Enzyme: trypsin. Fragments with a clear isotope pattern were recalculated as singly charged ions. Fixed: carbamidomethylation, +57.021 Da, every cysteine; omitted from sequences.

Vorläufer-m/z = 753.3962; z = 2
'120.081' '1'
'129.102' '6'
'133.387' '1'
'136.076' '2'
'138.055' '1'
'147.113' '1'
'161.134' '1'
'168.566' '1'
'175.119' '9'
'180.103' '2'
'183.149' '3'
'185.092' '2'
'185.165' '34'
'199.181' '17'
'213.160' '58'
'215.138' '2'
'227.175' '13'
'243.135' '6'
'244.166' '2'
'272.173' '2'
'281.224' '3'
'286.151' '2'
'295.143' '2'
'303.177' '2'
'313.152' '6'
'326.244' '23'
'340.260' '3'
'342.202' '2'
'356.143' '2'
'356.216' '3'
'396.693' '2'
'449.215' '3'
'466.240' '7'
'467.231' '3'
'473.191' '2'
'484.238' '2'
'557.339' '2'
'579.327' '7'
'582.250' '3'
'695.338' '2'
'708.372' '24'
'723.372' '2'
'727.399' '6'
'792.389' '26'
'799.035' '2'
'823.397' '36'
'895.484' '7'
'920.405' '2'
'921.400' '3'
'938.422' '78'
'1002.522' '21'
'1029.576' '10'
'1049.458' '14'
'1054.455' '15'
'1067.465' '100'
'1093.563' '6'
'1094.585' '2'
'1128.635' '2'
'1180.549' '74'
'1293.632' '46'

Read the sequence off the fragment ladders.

The precursor ion at m/z 753.3962 carries charge 2+, so its neutral mass is 1504.778 Da.

Take water plus a proton (19.018) as the start and read the y series from the C-terminus:
y1 175.119: +156.101 = R
y2 303.177: +128.058 = Q
y3 466.240: +163.063 = Y
y4 579.327: +113.087 = L/I
y5 708.372: +129.045 = E
y6 823.397: +115.025 = D
y7 938.422: +115.025 = a mass that would fit D
y8 1067.465: +129.043 = E
y9 1180.549: +113.084 = L/I
y10 1293.632: +113.083 = L/I
Remaining mass between the last y ion and MH+: 212.15 = perhaps L/I + V (order unknown)

b-ion ladder, read starting at the N-terminus, from a single proton (1.007):
b2 213.160: +212.153 = perhaps L/I + V (order unknown)
b3 326.244: +113.084 = L/I

These steps get as far as {212.153}LLE{115.025}DELYQR, leaving the gaps open. Mass does not tell L from I, so L stands for either.

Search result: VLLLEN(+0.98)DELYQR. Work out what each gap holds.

212.153 = VL (calculated 212.152)
115.025 = N(+0.98) (calculated 115.027)
The whole peptide comes to 1504.777 Da, against 1504.778 measured.

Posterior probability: 99%
What each peak is: 1067.47 (y8); 938.42 (y7); 1180.55 (y9); 213.16 (b2); 1293.63 (y10); 823.40 (y6); 185.17 (a2); 708.37 (y5); 326.24 (b3); 199.18 (internal-LL-CO); 1049.46 (y8-H2O); 227.18 (internal-LL); 175.12 (y1); 466.24 (y3); 579.33 (y4); 243.14 (internal-LE); 921.40 (y7-NH3); 449.22 (y3-NH3); 356.22 (internal-LLE); 340.26 (internal-LLL); 136.08 (imm(Y)); 303.18 (y2); 920.41 (y7-H2O); 473.19 (internal-LEN(+0.98)D); 215.14 (internal-LE-CO); 286.15 (y2-NH3)